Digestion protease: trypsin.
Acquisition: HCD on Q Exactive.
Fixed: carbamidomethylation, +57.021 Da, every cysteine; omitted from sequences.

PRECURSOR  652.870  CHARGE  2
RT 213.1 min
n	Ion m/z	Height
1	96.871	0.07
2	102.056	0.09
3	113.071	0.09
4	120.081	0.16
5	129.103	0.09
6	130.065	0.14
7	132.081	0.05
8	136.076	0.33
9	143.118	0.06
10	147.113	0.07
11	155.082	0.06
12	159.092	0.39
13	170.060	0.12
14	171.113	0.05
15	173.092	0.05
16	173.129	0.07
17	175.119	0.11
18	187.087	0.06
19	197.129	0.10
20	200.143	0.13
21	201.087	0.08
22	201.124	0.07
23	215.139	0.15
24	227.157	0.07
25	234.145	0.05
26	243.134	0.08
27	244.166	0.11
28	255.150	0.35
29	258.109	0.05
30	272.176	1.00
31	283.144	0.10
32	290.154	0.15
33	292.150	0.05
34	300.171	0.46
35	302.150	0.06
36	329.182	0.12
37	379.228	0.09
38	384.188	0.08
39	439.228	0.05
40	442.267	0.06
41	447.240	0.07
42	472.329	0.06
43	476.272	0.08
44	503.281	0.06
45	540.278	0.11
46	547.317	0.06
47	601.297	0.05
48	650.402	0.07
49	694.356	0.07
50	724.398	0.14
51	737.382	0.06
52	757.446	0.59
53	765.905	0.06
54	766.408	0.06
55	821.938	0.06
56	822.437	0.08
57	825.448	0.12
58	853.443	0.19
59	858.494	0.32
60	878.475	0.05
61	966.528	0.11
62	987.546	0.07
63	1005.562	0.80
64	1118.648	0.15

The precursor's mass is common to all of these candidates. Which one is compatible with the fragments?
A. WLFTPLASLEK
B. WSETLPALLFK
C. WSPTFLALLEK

Final answer: A, WLFTPLASLEK. Matched b and y fragment ions: 10 for A, 2 for B and 2 for C.

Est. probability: 99%
Assigned peaks: 102.06 is imm E, 120.08 is imm F, 129.10 is y1-H2O, 147.11 is y1, 159.09 is imm W, 173.13 is int. SL-CO, 201.12 is int. SL, 215.14 is int. LE-CO, 243.13 is int. LE, 272.18 is a2, 300.17 is b2, 379.23 is y7^2+, 447.24 is b3, 476.27 is y4, 503.28 is y9^2+, 757.45 is y7, 858.49 is y8, 987.55 is y9-H2O, 1005.56 is y9, 1118.65 is y10